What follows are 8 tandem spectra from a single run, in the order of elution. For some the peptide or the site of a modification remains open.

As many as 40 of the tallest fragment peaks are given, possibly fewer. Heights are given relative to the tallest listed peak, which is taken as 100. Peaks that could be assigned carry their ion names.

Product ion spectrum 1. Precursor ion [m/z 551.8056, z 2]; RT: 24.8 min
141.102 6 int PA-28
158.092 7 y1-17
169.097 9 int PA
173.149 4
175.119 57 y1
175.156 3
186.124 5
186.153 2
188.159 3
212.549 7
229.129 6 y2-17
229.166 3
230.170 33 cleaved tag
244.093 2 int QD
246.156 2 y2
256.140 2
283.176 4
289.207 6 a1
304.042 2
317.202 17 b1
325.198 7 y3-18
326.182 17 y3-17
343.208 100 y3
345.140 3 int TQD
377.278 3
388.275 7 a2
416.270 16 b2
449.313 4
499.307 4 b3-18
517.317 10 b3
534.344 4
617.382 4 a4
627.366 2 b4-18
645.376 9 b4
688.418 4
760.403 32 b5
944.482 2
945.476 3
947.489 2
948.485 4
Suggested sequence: (+229.16)-SVTQDPAR
P(correct): 0.99
Next best: none close

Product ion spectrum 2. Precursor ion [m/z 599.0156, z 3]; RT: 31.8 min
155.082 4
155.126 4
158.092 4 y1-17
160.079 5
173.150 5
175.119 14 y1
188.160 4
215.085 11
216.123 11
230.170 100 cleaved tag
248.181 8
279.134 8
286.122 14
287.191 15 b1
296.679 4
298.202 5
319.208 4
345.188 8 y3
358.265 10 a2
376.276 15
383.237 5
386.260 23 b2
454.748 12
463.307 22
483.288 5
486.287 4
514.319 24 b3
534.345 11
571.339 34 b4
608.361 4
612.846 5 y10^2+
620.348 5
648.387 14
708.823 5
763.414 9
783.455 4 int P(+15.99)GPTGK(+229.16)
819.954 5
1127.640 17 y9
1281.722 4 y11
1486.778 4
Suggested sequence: (+229.16)-GVQGPP(+15.99)GPTGK(+229.16)P(+15.99)GR
P(correct): 0.65
Next best: none close

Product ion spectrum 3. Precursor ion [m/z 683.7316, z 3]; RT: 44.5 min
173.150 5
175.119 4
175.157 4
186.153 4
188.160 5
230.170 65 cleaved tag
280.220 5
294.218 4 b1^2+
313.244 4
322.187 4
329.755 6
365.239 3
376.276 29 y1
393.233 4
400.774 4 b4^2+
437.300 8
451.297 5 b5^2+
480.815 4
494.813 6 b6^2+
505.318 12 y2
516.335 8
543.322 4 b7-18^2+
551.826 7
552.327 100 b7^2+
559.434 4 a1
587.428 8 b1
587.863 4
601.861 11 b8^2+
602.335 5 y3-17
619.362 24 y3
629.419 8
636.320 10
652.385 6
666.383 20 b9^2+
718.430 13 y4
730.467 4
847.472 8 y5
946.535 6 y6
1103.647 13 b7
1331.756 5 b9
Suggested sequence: (+229.16)-K(+229.16)VGGTSDVEVNEK(+229.16)
P(correct): 0.99
Next best: none close

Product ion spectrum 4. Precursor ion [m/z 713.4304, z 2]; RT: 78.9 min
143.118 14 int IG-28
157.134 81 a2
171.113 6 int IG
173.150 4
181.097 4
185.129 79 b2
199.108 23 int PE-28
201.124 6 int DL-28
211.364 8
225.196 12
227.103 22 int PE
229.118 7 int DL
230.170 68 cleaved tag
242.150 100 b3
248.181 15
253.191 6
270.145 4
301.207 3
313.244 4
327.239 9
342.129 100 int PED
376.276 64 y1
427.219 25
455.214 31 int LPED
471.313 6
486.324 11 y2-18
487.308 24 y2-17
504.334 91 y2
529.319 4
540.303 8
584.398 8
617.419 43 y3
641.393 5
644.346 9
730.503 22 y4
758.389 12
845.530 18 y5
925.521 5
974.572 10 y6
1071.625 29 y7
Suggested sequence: AIGLPEDLIQK(+229.16)
P(correct): 0.99
Next best: none close

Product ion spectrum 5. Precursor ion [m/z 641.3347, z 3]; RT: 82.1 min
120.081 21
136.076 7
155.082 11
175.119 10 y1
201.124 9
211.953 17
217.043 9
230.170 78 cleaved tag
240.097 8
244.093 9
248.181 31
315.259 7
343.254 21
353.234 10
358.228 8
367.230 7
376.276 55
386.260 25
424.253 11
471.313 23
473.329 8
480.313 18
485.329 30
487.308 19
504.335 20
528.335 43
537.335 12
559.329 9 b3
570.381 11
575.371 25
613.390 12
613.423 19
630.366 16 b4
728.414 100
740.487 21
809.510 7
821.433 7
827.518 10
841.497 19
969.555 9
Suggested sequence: (+229.16)-DTIALC(+57.02)TAESIDNLR picked at isotope +1
P(correct): 0.30
Next best: none close

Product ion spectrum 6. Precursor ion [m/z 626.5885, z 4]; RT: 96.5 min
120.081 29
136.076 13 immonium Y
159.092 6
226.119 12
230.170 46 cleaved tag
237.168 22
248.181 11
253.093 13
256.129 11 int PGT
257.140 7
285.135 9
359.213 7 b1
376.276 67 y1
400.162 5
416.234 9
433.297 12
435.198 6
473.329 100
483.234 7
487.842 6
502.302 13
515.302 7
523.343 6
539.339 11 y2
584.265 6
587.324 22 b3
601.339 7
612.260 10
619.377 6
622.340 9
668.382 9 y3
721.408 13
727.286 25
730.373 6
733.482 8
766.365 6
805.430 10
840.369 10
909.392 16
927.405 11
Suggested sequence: (+229.16)-EIDPGTQLYTVTSSLEYK(+229.16) picked at isotope +1
P(correct): 0.65
Next best: (+229.16)-EIDPGTQ(+0.98)LYTVTSSLEYK(+229.16) 0.05
A deamidated peptide is hard to tell from a heavier isotope of the unmodified one.

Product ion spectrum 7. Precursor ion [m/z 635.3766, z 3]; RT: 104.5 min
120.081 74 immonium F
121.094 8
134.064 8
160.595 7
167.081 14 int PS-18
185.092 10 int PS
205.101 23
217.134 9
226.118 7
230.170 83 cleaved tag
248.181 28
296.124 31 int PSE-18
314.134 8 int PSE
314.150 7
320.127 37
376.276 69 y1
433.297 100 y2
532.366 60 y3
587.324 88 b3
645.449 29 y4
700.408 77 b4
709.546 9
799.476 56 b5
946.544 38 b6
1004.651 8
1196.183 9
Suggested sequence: (+229.16)-LEDLVFPSEIVGK(+229.16)
P(correct): 0.99
Next best: none close

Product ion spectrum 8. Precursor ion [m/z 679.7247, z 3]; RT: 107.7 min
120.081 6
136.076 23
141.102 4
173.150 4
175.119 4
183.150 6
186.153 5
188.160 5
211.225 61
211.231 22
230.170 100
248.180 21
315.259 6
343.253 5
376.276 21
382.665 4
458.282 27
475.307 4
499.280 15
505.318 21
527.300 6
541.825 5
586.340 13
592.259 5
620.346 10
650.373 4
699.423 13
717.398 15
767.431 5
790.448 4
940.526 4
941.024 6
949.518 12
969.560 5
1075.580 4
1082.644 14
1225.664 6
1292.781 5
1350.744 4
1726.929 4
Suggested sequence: no reliable match

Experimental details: The biological material was derived from Mus musculus. The sample: material: liver. Protease: trypsin. The spectra were recorded on Q Exactive HF.